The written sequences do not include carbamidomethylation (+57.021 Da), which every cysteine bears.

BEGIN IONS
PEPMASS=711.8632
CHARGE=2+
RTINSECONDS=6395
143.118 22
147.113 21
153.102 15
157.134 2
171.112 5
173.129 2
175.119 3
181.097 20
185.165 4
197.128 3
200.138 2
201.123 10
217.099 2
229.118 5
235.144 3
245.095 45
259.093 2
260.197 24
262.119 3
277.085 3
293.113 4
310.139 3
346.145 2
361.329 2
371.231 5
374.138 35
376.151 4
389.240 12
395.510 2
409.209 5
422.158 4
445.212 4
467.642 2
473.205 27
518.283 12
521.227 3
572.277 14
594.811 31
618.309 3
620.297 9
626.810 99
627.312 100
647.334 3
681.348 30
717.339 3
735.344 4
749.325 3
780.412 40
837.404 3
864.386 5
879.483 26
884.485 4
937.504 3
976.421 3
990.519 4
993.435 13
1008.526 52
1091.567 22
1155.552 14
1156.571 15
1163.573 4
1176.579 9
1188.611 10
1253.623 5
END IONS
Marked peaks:
147.11 → y1 +K
260.20 → y2 +L
389.24 → y3 +E
518.28 → y4 +E
681.35 → y5 +Y
780.41 → y6 +V
879.48 → y7 +V
1008.53 → y8 +E
1155.55 → y9 +M(+15.99)
626.81 → y10^2+ +P
171.11 → b2 +GL
371.23 → y3-18
990.52 → y8-18
1091.57 → y9-64
1188.61 → y10-64
594.81 → y10-64^2+
153.10 → b2-18
143.12 → a2
201.12 → int(EV-28)
217.10 → int(PM(+15.99)-28)
229.12 → int(EV)
245.10 → int(PM(+15.99))
259.09 → int(EE)
277.09 → int(M(+15.99)E)
293.11 → int(YE)
374.14 → int(PM(+15.99)E)
376.15 → int(M(+15.99)EV)
422.16 → int(YEE)
473.21 → int(PM(+15.99)EV)
521.23 → int(VYEE)
572.28 → int(PM(+15.99)EVV)
627.31 → y10^2+ isotope
Best match: GLPM(+15.99)EVVYEELK
Chance of being right: 0.99
Mods: oxidation on M4
Formula: C64H103N13O21S
Calculated mass: 1421.7112 Da
Precursor error: +0.4 ppm
Explained intensity: 82%
Protein match: Integral HD domain-containing protein (B9G79_07115, A0A1Z3N7E1)
Protein positions: 164-175
Precursor neutral mass: 1421.712 Da

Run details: Sample details: organism: Bdellovibrio bacteriovorus; material: cells; extract: whole cell extract; method: Q Exactive, HCD, 120 min gradient. Proteins were cut into peptides with trypsin. The spectra were recorded with HCD fragmentation.